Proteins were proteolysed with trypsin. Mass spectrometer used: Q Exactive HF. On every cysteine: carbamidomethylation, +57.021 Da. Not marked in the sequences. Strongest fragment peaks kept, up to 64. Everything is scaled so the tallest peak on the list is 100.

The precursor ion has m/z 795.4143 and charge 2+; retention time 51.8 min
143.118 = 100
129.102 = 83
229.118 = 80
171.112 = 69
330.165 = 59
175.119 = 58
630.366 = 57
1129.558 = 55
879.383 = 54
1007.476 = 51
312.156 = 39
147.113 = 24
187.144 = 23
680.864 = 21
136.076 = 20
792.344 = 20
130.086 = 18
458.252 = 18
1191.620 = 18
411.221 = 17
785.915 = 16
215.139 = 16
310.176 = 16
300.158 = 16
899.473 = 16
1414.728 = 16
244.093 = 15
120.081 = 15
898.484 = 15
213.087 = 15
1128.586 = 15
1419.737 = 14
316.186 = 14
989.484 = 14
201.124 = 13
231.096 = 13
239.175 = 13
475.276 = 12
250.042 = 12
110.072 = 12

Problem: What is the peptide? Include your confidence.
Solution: {"GILDALKSHEDTYK": "99%"}

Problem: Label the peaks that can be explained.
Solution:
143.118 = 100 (a2)
129.102 = 83 (y1-18)
229.118 = 80 (?)
171.112 = 69 (b2)
330.165 = 59 (?)
175.119 = 58 (?)
630.366 = 57 (?)
1129.558 = 55 (?)
879.383 = 54 (y7)
1007.476 = 51 (y8)
312.156 = 39 (?)
147.113 = 24 (y1)
187.144 = 23 (?)
680.864 = 21 (?)
136.076 = 20 (Imm-Y)
792.344 = 20 (y6)
130.086 = 18 (y1-17)
458.252 = 18 (?)
1191.620 = 18 (?)
411.221 = 17 (y3)
785.915 = 16 (?)
215.139 = 16 (?)
310.176 = 16 (y2)
300.158 = 16 (LDA internal)
899.473 = 16 (?)
1414.728 = 16 (?)
244.093 = 15 (?)
120.081 = 15 (?)
898.484 = 15 (?)
213.087 = 15 (?)
1128.586 = 15 (?)
1419.737 = 14 (?)
316.186 = 14 (?)
989.484 = 14 (?)
201.124 = 13 (?)
231.096 = 13 (?)
239.175 = 13 (?)
475.276 = 12 (?)
250.042 = 12 (?)
110.072 = 12 (Imm-H)

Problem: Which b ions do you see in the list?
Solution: b2.

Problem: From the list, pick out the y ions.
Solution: y1, y2, y3, y6, y7 and y8.